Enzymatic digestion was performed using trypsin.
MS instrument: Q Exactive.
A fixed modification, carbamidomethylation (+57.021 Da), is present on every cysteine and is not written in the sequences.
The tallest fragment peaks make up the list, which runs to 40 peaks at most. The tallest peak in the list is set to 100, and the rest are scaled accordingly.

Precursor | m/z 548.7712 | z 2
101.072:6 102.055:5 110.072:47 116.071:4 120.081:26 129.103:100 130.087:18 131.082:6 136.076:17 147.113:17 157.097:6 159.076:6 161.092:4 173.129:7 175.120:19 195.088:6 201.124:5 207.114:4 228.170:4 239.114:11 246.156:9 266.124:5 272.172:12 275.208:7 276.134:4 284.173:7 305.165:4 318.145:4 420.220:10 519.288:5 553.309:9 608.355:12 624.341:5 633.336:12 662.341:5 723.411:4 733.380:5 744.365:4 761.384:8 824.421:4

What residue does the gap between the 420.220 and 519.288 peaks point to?
Gap of 99.068 observed, consistent with residue mass 99.068 for valine (V).

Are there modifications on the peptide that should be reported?
The answer is no.

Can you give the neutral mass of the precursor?
Using (m/z − 1.00728) × 2, the mass is 1095.528 Da.

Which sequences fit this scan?
1) TSFQNVSGTR, 0.99

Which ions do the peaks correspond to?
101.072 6 immonium Q
102.055 5 n/a
110.072 47 n/a
116.071 4 n/a
120.081 26 immonium F
129.103 100 n/a
130.087 18 n/a
131.082 6 n/a
136.076 17 n/a
147.113 17 n/a
157.097 6 n/a
159.076 6 n/a
161.092 4 a2
173.129 7 n/a
175.120 19 y1
195.088 6 n/a
201.124 5 n/a
207.114 4 n/a
228.170 4 n/a
239.114 11 n/a
246.156 9 n/a
266.124 5 n/a
272.172 12 n/a
275.208 7 n/a
276.134 4 n/a
284.173 7 n/a
305.165 4 n/a
318.145 4 b3-H2O
420.220 10 y4
519.288 5 y5
553.309 9 n/a
608.355 12 n/a
624.341 5 n/a
633.336 12 y6
662.341 5 n/a
723.411 4 n/a
733.380 5 n/a
744.365 4 y7-NH3
761.384 8 y7
824.421 4 n/a

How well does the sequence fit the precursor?
Referenced to the computed m/z of 548.7727, the error is -2.8 ppm.

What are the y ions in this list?
y1, y4, y5, y6 and y7.

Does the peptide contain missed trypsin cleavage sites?
The peptide contains none.